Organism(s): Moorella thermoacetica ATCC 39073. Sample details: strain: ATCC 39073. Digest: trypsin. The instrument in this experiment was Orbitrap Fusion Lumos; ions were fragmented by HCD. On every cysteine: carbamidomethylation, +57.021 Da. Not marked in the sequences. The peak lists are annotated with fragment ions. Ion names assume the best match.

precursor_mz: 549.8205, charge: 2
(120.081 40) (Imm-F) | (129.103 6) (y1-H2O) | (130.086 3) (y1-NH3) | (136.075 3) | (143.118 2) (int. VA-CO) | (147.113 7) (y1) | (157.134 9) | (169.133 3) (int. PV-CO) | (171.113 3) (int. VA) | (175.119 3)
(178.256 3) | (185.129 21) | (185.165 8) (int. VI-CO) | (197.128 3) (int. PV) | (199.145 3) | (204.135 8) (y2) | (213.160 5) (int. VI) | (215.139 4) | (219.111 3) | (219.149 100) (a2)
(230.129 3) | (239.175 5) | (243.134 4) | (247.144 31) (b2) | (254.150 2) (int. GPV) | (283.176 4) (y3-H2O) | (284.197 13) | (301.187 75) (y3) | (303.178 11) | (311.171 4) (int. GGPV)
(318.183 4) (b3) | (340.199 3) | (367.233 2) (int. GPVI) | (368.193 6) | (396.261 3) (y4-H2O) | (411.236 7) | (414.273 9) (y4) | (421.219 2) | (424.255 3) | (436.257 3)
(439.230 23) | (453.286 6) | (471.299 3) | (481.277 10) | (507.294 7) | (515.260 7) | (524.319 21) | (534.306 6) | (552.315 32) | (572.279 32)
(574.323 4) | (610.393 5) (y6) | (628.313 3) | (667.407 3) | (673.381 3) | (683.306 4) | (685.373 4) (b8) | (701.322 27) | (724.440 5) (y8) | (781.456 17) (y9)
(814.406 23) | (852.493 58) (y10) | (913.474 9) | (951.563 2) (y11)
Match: FVAGGGPVIPGK
Est. probability: 99%
Mods: none
Calculated monoisotopic mass: 1097.6233 Da
Precursor neutral mass: 1097.626 Da
Likely co-fragmented peptide: LAVLEGPDAGR (2+), giving 175.119 is y1, 185.129 is b2, 284.197 is b3, 303.178 is y3, 515.260 is y5, 572.279 is y6, 701.322 is y7, 814.406 is y8, 913.474 is y9